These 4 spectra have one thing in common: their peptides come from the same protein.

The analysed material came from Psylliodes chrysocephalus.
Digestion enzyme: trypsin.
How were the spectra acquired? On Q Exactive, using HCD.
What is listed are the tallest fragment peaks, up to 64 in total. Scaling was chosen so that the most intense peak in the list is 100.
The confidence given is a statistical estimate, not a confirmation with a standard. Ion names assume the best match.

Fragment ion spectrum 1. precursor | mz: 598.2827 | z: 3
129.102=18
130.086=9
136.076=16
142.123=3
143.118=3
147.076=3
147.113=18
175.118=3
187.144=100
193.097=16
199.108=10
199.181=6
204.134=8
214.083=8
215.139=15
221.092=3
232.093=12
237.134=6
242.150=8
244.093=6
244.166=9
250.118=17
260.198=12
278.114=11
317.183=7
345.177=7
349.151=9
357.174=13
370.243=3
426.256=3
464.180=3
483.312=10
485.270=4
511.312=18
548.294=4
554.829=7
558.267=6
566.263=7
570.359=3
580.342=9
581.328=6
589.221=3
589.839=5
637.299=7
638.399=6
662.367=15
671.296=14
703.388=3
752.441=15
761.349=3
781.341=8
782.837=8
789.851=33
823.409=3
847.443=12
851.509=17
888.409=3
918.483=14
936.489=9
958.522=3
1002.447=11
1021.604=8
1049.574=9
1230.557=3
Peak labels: 129.102 [y1-H2O+], 130.086 [y1-NH3+], 136.076 [Imm-Y], 147.113 [y1+], 187.144 [a2+], 193.097 [internal-GY-CO], 204.134 [y2+], 215.139 [b2+], 221.092 [internal-GY], 244.093 [internal-QD], 244.166 [a3+], 349.151 [internal-GYQ], 464.180 [internal-GYQD], 558.267 [y10++], 566.263 [y5+], 637.299 [y6+], 671.296 [y12-NH3++], 761.349 [y13++], 781.341 [y14-NH3++], 789.851 [y14++], 888.409 [y8+], 1002.447 [y9+], 1230.557 [y11+]
Proposed sequence: TIGYQDINNHAC(+57.02)TTGK
Conf.: confident, 99%
Next best: n/a

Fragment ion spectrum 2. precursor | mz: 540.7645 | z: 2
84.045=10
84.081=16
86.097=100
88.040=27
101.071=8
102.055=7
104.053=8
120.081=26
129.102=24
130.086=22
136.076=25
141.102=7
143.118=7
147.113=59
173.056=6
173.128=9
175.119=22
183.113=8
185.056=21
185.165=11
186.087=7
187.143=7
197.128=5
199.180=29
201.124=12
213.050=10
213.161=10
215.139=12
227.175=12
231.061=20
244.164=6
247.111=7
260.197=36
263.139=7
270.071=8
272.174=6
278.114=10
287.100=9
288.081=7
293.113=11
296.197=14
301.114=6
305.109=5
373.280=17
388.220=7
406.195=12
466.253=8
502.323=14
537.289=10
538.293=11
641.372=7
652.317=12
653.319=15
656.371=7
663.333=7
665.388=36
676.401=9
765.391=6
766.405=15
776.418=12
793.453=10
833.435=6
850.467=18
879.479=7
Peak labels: 84.045 [Imm-E-H2O], 84.081 [Imm-K-NH3], 86.097 [Imm-L/I], 88.040 [a1+], 101.071 [Imm-Q], 102.055 [Imm-E], 129.102 [y1-H2O+], 130.086 [y1-NH3+], 136.076 [Imm-Y], 147.113 [y1+], 173.056 [internal-N(+0.98)G], 186.087 [internal-GQ], 199.180 [internal-II-CO], 213.050 [b2-H2O+], 227.175 [internal-II], 231.061 [b2+], 260.197 [y2+], 270.071 [b3-H2O+], 288.081 [b3+], 293.113 [internal-YE], 301.114 [internal-N(+0.98)GQ], 373.280 [y3+], 388.220 [y6-H2O++], 406.195 [internal-YEI], 502.323 [y4+], 665.388 [y5+], 776.418 [y6-NH3+], 793.453 [y6+], 833.435 [y7-NH3+], 850.467 [y7+]
Proposed sequence: DN(+0.98)GQYEIIK
Conf.: probable, 95%
Next best: n/a

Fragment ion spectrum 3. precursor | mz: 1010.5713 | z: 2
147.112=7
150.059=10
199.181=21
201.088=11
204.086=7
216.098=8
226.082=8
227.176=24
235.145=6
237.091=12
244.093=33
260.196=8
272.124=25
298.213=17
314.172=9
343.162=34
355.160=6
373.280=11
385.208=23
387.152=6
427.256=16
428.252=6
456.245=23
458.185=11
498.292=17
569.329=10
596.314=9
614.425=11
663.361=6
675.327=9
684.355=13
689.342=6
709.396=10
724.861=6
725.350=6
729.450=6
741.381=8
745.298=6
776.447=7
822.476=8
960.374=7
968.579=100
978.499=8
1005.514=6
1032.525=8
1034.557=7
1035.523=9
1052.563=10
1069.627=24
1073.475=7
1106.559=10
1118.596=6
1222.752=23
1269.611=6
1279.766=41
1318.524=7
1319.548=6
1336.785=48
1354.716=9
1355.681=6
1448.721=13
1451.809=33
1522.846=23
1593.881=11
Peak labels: 147.112 [y1+], 199.181 [a2+], 201.088 [internal-AE], 216.098 [internal-DQ-CO], 227.176 [b2+], 244.093 [internal-DQ], 260.196 [y2+], 272.124 [internal-AEA], 298.213 [b3+], 314.172 [internal-IAE], 343.162 [internal-AEAA], 355.160 [internal-PAAD], 373.280 [y3+], 385.208 [internal-IAEA], 387.152 [internal-EAAN(+0.98)], 427.256 [b4+], 498.292 [b5+], 569.329 [b6+], 614.425 [y5+], 684.355 [b7+], 729.450 [y6+], 741.381 [b8+], 968.579 [y9+], 1034.557 [b11-H2O+], 1052.563 [b11+], 1069.627 [y10+], 1279.766 [y12+], 1336.785 [y13+], 1451.809 [y14+], 1522.846 [y15+], 1593.881 [y16+]
Proposed sequence: IIAEAAN(+0.98)GPLTPAADQILLK
Conf.: confident, 99%
Next best: n/a

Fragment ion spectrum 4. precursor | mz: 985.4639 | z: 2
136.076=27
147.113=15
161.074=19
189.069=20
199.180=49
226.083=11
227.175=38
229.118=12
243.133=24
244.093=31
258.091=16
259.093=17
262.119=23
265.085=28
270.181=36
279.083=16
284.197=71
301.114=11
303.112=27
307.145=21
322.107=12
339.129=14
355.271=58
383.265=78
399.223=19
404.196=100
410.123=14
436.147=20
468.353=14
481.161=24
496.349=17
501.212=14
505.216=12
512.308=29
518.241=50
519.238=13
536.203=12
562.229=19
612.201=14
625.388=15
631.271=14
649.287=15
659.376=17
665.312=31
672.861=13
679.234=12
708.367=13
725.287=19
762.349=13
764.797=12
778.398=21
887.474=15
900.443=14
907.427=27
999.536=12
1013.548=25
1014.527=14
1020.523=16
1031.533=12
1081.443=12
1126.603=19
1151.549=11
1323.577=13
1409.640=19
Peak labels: 199.180 [a2+], 227.175 [b2+], 265.085 [y2+], 270.181 [internal-IGV], 284.197 [b3+], 301.114 [internal-ENG], 303.112 [internal-NGM], 322.107 [y3+], 355.271 [a4+], 383.265 [b4+], 399.223 [internal-GVIE], 436.147 [y4+], 468.353 [a5+], 496.349 [b5+], 625.388 [b6+], 679.234 [y6+], 1031.533 [b10+], 1126.603 [b11-H2O+]
Proposed sequence: IIGVIEFDGSIFNENGMD
Conf.: confident, 99%
Next best: n/a

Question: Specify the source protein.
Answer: glutamate dehydrogenase [NAD(P)(+)] (PSYICH_LOCUS13718, A0A9P0D849).

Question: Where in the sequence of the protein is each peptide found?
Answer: DNGQYEIIK (122-130), TIGYQDINNHACTTGK (240-255), IIGVIEFDGSIFNENGMD (324-341), IIAEAANGPLTPAADQILLK (397-416).

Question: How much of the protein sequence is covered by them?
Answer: The covered part amounts to 63 of 553 residues (11%).